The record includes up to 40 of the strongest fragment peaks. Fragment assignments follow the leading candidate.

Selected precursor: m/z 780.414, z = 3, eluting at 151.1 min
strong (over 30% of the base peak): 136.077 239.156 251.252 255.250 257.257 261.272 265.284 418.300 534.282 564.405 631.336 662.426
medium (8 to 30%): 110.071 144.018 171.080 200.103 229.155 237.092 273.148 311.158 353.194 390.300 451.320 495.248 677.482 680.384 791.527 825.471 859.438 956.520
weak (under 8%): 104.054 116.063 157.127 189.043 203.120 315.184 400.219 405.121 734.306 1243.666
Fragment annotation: y(1) +K(tmtpro) (451.320), y(2) +L (564.405), y(3) +L (677.482), y(4) +N (791.527), b(1) +(tmtpro)-I (418.300), b(3) +PF (662.426), b(4) +Y (825.471), b(5) +M (956.520), a(1) (390.300), immonium M (104.054), immonium Y (136.077)
Match: (tmtpro)-IPFYMSTDC(cam)ENLLK(tmtpro)
Confidence: confident, 99%
Modifications: a TMTpro tag on the N-terminus, carbamidomethylation on C9 and a TMTpro tag on K14 | Elemental formula: C93[13C]14H169N19[15N]4O30S2 | Calculated mass: 2338.2198 Da | Matched intensity: 26% | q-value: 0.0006 | Residues whose order the peaks leave open: P2-F3, S6-E10

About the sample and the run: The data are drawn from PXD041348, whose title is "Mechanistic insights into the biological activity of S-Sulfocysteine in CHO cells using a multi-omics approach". The sample was sourced from Cricetulus griseus. Sample details: run type: fraction series; strain: CHO-K1 GS; material: cells; extract: tryptic peptides, high pH reversed-phase fraction; fraction: fraction 3. enzyme=trypsin. The mass spectrometer used for acquisition was timsTOF Pro.